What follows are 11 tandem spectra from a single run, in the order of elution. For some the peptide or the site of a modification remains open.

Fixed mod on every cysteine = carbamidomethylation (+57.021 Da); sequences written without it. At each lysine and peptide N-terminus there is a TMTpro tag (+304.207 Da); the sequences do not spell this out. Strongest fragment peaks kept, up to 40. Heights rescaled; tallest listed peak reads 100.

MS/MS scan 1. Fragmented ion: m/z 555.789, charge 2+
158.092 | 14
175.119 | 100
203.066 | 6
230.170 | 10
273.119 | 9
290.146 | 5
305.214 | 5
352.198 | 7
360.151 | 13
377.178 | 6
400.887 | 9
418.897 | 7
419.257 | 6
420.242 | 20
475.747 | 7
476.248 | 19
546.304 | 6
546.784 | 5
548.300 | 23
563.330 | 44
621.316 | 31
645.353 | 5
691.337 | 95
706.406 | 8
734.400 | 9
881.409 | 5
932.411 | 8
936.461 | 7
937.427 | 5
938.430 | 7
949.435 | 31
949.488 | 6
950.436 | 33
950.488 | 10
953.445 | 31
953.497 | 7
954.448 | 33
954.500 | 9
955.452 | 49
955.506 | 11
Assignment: DSGGISDR
Probability correct: 99%
Lower-ranked matches: n/a
Formula: C38[13C]7H76N12[15N]2O18; Calculated mass: 1109.5638 Da
Assigned peaks: 175.119 (y1) | 290.146 (y2) | 377.178 (y3) | 691.337 (y7) | 420.242 (b1) | 621.316 (b4) | 734.400 (b5) | 936.461 (b7) | 158.092 (y1-NH3) | 273.119 (y2-NH3) | 360.151 (y3-NH3) | 706.406 (a5) | 546.784 (prec-H2O^2) | 203.066 (SD internal) | 305.214 (cleaved tag)

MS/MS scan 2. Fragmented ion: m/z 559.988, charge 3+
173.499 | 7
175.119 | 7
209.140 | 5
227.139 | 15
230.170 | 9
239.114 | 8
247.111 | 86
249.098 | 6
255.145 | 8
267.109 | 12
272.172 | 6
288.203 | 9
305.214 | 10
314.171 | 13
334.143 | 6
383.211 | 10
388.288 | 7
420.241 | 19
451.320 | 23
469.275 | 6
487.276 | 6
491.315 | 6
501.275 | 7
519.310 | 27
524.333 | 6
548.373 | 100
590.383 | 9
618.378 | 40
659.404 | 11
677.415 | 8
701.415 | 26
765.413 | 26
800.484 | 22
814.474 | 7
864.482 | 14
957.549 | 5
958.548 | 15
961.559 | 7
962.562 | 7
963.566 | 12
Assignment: DVVM(ox)VHEPK
Probability correct: 99%
Lower-ranked matches: n/a
Formula: C62[13C]14H126N14[15N]4O21S; Calculated mass: 1676.9417 Da
Assigned peaks: 451.320 (y1) | 548.373 (y2) | 677.415 (y3) | 814.474 (y4) | 420.241 (b1) | 519.310 (b2) | 618.378 (b3) | 765.413 (b4) | 864.482 (b5) | 501.275 (b6^2) | 659.404 (y3-H2O) | 701.415 (b4-CH4SO) | 800.484 (b5-CH4SO) | 491.315 (a2) | 590.383 (a3) | 239.114 (HE-CO internal) | 247.111 (VM(ox) internal) | 249.098 (HE-H2O internal) | 267.109 (HE internal) | 305.214 (cleaved tag)

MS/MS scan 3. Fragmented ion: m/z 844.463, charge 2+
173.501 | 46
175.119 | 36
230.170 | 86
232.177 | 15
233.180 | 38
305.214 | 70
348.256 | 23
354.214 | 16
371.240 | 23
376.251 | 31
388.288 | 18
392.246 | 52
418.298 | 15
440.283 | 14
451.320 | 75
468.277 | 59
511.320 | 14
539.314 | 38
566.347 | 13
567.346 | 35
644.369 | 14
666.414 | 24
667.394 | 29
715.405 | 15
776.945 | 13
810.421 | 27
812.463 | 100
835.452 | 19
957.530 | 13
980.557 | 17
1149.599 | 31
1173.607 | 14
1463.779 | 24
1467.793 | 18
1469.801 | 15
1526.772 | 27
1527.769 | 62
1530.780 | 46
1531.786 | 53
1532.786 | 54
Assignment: SFPIEQSSHPVR
Probability correct: 90%
Lower-ranked matches: n/a
Formula: C69[13C]7H119N19[15N]2O22; Calculated mass: 1686.9014 Da
Assigned peaks: 175.119 (y1) | 371.240 (y3) | 810.421 (y7) | 1149.599 (y10) | 392.246 (b1) | 539.314 (b2) | 354.214 (y3-NH3) | 511.320 (a2) | 835.452 (prec-H2O^2) | 305.214 (cleaved tag)

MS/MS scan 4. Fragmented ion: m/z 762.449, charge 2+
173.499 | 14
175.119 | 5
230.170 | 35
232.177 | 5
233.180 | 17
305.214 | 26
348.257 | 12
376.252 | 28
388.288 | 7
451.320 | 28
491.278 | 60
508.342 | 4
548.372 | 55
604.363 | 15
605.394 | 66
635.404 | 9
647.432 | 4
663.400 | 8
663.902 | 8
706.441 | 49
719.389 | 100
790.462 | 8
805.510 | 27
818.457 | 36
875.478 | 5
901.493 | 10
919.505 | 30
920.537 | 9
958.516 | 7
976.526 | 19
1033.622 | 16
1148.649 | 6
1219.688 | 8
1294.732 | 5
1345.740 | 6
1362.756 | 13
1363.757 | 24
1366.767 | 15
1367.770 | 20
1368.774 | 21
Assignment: ADLDVTGPK
Probability correct: 99%
Lower-ranked matches: n/a
Formula: C55[13C]14H116N12[15N]4O21; Calculated mass: 1522.8852 Da
Assigned peaks: 451.320 (y1) | 548.372 (y2) | 605.394 (y3) | 706.441 (y4) | 805.510 (y5) | 920.537 (y6) | 1033.622 (y7) | 1148.649 (y8) | 376.252 (b1) | 491.278 (b2) | 604.363 (b3) | 719.389 (b4) | 818.457 (b5) | 919.505 (b6) | 976.526 (b7) | 901.493 (b6-H2O) | 958.516 (b7-H2O) | 348.257 (a1) | 790.462 (a5) | 305.214 (cleaved tag)

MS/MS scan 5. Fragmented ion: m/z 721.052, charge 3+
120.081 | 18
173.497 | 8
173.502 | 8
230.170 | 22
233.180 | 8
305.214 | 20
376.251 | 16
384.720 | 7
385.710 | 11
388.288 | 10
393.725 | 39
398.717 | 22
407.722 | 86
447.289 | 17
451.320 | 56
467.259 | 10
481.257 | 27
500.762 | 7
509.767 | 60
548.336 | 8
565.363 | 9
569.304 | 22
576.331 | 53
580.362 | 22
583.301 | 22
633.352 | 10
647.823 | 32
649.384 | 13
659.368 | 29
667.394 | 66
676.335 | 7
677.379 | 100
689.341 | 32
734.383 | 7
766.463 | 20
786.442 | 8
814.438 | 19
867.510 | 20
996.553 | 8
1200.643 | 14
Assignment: AAETHFGFETVSEK
Probability correct: 99%
Lower-ranked matches: n/a
Formula: C85[13C]14H151N19[15N]4O30; Calculated mass: 2160.1348 Da
Assigned peaks: 451.320 (y1) | 580.362 (y2) | 667.394 (y3) | 766.463 (y4) | 867.510 (y5) | 996.553 (y6) | 1200.643 (y8) | 376.251 (b1) | 447.289 (b2) | 576.331 (b3) | 677.379 (b4) | 814.438 (b5) | 407.722 (b5^2) | 481.257 (b6^2) | 509.767 (b7^2) | 583.301 (b8^2) | 647.823 (b9^2) | 649.384 (y3-H2O) | 659.368 (b4-H2O) | 398.717 (b5-H2O^2) | 500.762 (b7-H2O^2) | 689.341 (b10-H2O^2) | 548.336 (a3) | 786.442 (a5) | 120.081 (immonium F) | 305.214 (cleaved tag)

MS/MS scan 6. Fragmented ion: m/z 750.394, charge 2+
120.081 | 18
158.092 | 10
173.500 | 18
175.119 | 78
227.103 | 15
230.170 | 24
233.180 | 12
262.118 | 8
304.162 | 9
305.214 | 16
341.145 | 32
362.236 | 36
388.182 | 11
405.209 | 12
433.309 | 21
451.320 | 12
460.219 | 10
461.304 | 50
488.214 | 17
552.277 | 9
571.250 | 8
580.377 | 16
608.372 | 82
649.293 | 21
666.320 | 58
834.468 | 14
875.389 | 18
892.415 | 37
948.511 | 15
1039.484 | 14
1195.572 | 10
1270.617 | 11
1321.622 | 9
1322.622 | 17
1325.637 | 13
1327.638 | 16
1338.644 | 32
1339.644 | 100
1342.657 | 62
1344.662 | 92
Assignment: GVFPENFTER
Probability correct: 99%
Lower-ranked matches: n/a
Formula: C62[13C]7H103N15[15N]2O20; Calculated mass: 1498.7741 Da
Assigned peaks: 175.119 (y1) | 304.162 (y2) | 405.209 (y3) | 552.277 (y4) | 666.320 (y5) | 892.415 (y7) | 1039.484 (y8) | 362.236 (b1) | 461.304 (b2) | 608.372 (b3) | 834.468 (b5) | 948.511 (b6) | 158.092 (y1-NH3) | 388.182 (y3-NH3) | 649.293 (y5-NH3) | 875.389 (y7-NH3) | 433.309 (a2) | 580.377 (a3) | 227.103 (PE internal) | 262.118 (NF internal) | 341.145 (PEN internal) | 488.214 (FPEN internal) | 120.081 (immonium F) | 305.214 (cleaved tag)

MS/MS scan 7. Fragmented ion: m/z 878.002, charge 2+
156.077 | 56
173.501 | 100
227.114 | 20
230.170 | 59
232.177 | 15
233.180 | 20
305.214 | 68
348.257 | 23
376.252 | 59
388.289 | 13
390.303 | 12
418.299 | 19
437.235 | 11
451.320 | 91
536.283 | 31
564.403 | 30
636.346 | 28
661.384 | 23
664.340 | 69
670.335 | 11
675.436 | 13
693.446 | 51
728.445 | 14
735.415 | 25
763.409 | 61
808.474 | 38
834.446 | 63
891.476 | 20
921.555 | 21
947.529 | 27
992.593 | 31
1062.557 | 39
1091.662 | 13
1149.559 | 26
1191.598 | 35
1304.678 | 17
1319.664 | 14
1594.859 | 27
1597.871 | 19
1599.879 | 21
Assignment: ACQVALDEIK
Probability correct: 99%
Lower-ranked matches: n/a
Formula: C64[13C]14H133N15[15N]4O23S; Calculated mass: 1753.9894 Da
Assigned peaks: 451.320 (y1) | 564.403 (y2) | 693.446 (y3) | 808.474 (y4) | 921.555 (y5) | 992.593 (y6) | 1091.662 (y7) | 376.252 (b1) | 536.283 (b2) | 664.340 (b3) | 763.409 (b4) | 834.446 (b5) | 947.529 (b6) | 1062.557 (b7) | 1191.598 (b8) | 1304.678 (b9) | 675.436 (y3-H2O) | 348.257 (a1) | 636.346 (a3) | 735.415 (a4) | 305.214 (cleaved tag)

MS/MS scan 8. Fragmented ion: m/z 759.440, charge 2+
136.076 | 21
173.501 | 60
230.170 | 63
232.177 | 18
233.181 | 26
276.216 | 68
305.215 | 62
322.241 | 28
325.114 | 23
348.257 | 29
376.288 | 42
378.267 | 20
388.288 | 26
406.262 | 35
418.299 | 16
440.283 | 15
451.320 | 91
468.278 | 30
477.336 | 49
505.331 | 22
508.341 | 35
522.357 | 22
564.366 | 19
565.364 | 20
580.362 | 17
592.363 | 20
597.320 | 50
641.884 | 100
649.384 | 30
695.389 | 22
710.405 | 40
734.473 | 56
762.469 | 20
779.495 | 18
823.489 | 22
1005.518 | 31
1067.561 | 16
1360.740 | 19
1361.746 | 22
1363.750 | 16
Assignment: YELLEDK
Probability correct: 45%
Lower-ranked matches: YELIEDK [45%]
Assigned peaks under the best match: 451.320 (y1) | 695.389 (y3) | 468.278 (b1) | 597.320 (b2) | 710.405 (b3) | 823.489 (b4) | 1067.561 (b6) | 440.283 (a1) | 136.076 (immonium Y) | 305.215 (cleaved tag)

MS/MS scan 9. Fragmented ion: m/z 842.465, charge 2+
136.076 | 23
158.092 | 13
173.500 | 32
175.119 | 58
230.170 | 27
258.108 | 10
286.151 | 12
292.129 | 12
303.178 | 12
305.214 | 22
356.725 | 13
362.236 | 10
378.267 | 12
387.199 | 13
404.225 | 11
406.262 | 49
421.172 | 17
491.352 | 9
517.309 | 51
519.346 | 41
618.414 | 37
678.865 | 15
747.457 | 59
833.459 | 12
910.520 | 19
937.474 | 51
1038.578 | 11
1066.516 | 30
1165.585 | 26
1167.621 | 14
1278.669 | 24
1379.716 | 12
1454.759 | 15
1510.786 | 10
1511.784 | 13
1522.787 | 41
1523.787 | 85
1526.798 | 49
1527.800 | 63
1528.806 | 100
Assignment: TLVEYQELTGAR
Probability correct: 99%
Lower-ranked matches: n/a
Formula: C68[13C]7H123N17[15N]2O24; Calculated mass: 1682.9164 Da
Assigned peaks: 175.119 (y1) | 303.178 (y3) | 404.225 (y4) | 517.309 (y5) | 937.474 (y8) | 1066.516 (y9) | 1165.585 (y10) | 1278.669 (y11) | 406.262 (b1) | 519.346 (b2) | 618.414 (b3) | 747.457 (b4) | 910.520 (b5) | 1038.578 (b6) | 1167.621 (b7) | 158.092 (y1-NH3) | 286.151 (y3-NH3) | 387.199 (y4-NH3) | 378.267 (a1) | 491.352 (a2) | 833.459 (prec-H2O^2) | 258.108 (QE internal) | 292.129 (YQ internal) | 421.172 (EYQ internal) | 136.076 (immonium Y) | 305.214 (cleaved tag)

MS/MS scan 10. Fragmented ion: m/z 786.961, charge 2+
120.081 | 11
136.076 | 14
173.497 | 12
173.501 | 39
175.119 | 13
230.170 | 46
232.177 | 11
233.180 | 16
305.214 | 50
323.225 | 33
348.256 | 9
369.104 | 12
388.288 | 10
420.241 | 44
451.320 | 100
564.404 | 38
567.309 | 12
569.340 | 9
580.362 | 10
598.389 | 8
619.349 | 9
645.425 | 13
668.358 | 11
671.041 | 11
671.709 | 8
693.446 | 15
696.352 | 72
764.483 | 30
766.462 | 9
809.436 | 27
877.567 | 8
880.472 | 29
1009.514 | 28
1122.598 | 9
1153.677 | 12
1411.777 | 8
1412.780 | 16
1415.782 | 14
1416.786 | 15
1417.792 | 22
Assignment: DFEIAELK
Probability correct: 99%
Lower-ranked matches: n/a
Formula: C60[13C]14H119N11[15N]4O21; Calculated mass: 1571.9056 Da
Assigned peaks: 451.320 (y1) | 564.404 (y2) | 693.446 (y3) | 764.483 (y4) | 877.567 (y5) | 1153.677 (y7) | 420.241 (b1) | 567.309 (b2) | 696.352 (b3) | 809.436 (b4) | 880.472 (b5) | 1009.514 (b6) | 1122.598 (b7) | 668.358 (a3) | 120.081 (immonium F) | 305.214 (cleaved tag)

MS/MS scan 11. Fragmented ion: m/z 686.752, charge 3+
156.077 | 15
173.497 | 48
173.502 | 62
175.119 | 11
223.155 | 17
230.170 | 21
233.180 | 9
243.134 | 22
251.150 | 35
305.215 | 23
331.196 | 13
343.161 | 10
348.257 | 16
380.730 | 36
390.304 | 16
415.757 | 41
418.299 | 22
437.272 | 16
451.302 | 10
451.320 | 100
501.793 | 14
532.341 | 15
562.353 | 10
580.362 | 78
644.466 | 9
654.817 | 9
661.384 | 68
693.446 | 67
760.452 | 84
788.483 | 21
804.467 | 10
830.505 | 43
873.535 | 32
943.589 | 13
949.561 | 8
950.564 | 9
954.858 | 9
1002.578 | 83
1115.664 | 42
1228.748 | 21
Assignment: INEVLELLHLEK
Probability correct: 99%
Lower-ranked matches: n/a
Formula: C82[13C]14H162N18[15N]4O26; Calculated mass: 2057.2382 Da
Assigned peaks: 451.320 (y1) | 580.362 (y2) | 693.446 (y3) | 830.505 (y4) | 415.757 (y4^2) | 943.589 (y5) | 418.299 (b1) | 532.341 (b2) | 661.384 (b3) | 760.452 (b4) | 873.535 (b5) | 1002.578 (b6) | 1115.664 (b7) | 1228.748 (b8) | 804.467 (b11^2) | 562.353 (y2-H2O) | 390.304 (a1) | 223.155 (LH-CO internal) | 243.134 (LE internal) | 251.150 (LH internal) | 343.161 (NEV internal) | 305.215 (cleaved tag)

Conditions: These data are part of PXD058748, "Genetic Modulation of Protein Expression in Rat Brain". Source species: Rattus norvegicus. Recorded for this sample: material: whole brain. The proteins underwent trypsin digestion. Measured on Orbitrap Fusion (HCD).